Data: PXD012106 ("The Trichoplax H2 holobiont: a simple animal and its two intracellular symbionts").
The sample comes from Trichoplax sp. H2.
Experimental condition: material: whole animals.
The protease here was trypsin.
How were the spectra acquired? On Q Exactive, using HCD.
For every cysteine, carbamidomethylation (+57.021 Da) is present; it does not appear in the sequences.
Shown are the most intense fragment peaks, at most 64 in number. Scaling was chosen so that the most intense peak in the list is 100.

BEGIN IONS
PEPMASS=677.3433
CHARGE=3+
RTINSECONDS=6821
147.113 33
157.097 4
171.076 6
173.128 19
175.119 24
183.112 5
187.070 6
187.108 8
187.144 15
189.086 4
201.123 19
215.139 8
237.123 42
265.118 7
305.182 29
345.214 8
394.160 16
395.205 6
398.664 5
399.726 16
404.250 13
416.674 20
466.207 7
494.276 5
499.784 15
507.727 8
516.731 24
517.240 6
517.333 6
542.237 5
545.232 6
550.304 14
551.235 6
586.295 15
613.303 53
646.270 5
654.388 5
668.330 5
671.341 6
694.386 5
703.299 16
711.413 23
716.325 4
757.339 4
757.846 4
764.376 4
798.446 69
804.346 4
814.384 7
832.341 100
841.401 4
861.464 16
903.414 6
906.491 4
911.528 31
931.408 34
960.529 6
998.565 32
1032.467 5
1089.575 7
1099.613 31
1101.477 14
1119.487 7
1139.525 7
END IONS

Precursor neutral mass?
Subtract 1.00728 from the m/z and multiply the result by 3: 2029.008 Da.

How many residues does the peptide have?
The peptide is 20 residues long.

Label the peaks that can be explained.
y1 147.113
y3 305.182
y4 404.250
y5 517.333
y6 654.388
y7 711.413
y8 798.446
y8^2+ 399.726
y9 911.528
y10 998.565
y10^2+ 499.784
y11 1099.613
y11^2+ 550.304
b5 545.232
b6 646.270
b7 703.299
b8 832.341
b8^2+ 416.674
b9 931.408
b9^2+ 466.207
b10 1032.467
b10^2+ 516.731
b11 1119.487
b15^2+ 757.339
y7-NH3 694.386
b10-H2O^2+ 507.727
b11-H2O 1101.477
a8 804.346
a9 903.414
parent-H2O^3+ 671.341
internal VG 157.097
internal ST-H2O 171.076
internal VT-CO 173.128
internal VT-H2O 183.112
internal GE 187.070
internal ST 189.086
internal VT 201.123
internal LSGH 395.205
b15^2+ M+1 757.846

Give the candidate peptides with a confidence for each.
GRDESTGEVTSLSGHLVGTK (prob. 99%)

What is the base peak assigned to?
The ion b8 gives the peak at m/z 832.341; it corresponds to the first 8 residues (GRDESTGE), charge 1+.